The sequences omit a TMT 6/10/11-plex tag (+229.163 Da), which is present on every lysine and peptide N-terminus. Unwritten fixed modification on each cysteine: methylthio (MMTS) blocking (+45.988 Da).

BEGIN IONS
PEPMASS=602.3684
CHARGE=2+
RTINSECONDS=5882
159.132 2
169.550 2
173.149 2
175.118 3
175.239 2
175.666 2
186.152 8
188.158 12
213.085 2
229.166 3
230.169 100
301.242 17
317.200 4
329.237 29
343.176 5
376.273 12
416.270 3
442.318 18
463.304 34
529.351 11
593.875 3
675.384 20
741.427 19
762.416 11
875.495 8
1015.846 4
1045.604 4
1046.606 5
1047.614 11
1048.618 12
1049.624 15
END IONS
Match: VLSPDSK (0.99)
Modified residues: only the fixed ones; Elemental formula: C48[13C]8H96N10[15N]2O16; Matched intensity: 74%; Cleavages seen: 5 of 6; Taxon: Rattus norvegicus; Order taken from the database: P4-D5
Labelled peaks: 376.273 [y1], 463.304 [y2], 675.384 [y4], 762.416 [y5], 875.495 [y6], 329.237 [b1], 442.318 [b2], 529.351 [b3], 741.427 [b5], 301.242 [a1], 213.085 [internal-PD], 230.169 [whole tag]

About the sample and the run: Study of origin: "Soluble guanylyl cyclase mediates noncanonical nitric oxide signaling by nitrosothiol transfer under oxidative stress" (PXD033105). The study's record names Mus musculus and Rattus norvegicus. The digestion used trypsin. Instrument for these spectra: Q Exactive HF.